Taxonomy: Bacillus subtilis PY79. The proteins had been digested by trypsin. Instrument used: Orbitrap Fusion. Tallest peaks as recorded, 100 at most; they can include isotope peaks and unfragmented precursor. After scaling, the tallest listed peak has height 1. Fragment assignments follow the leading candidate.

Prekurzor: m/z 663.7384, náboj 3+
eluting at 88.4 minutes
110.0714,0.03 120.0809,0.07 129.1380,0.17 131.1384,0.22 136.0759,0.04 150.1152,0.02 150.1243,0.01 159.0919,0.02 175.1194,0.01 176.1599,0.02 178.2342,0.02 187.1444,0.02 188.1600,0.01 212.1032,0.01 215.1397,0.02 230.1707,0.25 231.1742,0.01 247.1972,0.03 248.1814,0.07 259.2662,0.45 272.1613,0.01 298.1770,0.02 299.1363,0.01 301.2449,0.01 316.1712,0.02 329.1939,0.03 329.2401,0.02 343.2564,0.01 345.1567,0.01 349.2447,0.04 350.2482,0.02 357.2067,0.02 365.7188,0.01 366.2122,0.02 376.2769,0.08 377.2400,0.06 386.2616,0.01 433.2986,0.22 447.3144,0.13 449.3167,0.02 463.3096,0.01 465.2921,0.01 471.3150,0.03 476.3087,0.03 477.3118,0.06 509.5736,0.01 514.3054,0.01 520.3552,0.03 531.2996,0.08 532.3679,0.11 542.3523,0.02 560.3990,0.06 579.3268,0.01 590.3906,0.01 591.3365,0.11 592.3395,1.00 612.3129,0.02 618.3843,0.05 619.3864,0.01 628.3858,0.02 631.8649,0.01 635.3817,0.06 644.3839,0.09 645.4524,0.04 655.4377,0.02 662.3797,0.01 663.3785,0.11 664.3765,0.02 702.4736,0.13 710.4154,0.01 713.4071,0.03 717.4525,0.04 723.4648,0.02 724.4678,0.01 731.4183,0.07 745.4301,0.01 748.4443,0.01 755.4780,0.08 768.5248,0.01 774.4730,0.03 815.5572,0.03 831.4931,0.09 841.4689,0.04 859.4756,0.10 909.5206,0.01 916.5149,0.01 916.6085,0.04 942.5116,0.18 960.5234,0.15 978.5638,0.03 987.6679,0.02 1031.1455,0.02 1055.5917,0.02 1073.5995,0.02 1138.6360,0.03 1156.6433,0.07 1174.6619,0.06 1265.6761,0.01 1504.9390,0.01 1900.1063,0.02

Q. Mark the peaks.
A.
376.28,y1
433.30,y2
532.37,y3
645.45,y4
702.47,y5
815.56,y6
916.61,y7
329.24,b1
531.30,b3
644.38,b4
731.42,b5
859.48,b6
960.52,b7
1073.60,b8
1174.66,b9
713.41,b5-H2O
841.47,b6-H2O
942.51,b7-H2O
1055.59,b8-H2O
1156.64,b9-H2O
301.24,a1
272.16,int TIG
230.17,cleaved tag
129.14,reporter ion
131.14,reporter ion
231.17,cleaved tag 13C

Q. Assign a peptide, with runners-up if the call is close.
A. (+229.16)-VSN(+0.98)LSQTITIGLVGK(+229.16)
Confidence: 98%
Also possible: none close

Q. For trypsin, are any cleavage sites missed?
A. No missed sites.

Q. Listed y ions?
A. y1, y2, y3, y4, y5, y6 and y7.

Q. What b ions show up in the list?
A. b1, b3, b4, b5, b6, b7, b8 and b9.